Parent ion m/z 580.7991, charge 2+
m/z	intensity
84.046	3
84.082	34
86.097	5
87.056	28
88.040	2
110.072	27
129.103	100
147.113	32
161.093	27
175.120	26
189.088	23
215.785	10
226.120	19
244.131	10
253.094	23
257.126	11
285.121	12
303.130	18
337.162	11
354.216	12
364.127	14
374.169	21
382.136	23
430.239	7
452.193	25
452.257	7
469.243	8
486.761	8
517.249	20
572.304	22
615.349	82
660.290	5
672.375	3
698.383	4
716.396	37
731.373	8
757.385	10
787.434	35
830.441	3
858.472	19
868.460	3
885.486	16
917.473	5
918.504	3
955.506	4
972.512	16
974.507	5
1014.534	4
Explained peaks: [(147.113, "y1"), (615.349, "y6"), (716.396, "y7"), (787.434, "y8"), (858.472, "y9"), (972.512, "y10"), (486.761, "y10 2+"), (189.088, "b2"), (303.130, "b3"), (374.169, "b4"), (129.103, "y1-H2O"), (244.131, "y2-H2O"), (698.383, "y7-H2O"), (285.121, "b3-H2O"), (161.093, "a2"), (226.120, "int(PGA)"), (257.126, "int(NAA)"), (354.216, "int(PGAK)"), (469.243, "int(PGAKD)"), (84.082, "imm K-NH3"), (87.056, "imm N"), (88.040, "imm D")]
Proposed peptides:
1. STNAATPGAKDK 0.99
Modified residues: none | Chemical formula: C47H81N15O19 | Precursor error: +0.3 ppm | Intensity explained: 66% | Backbone bonds with an ion: 6 of 11 | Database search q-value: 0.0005 | Protein match: Knob-associated histidine-rich protein (PF3D7_0202000, Q9TY99) | Stretches of unproven order: S1-T2, P7-D11

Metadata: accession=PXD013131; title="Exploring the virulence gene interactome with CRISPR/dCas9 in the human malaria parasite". Origin (species): Plasmodium falciparum 3D7. Recorded for this sample: strain: 3D7. Digestion was done with trypsin. Instrument: Q Exactive HF-X (fragmentation by HCD).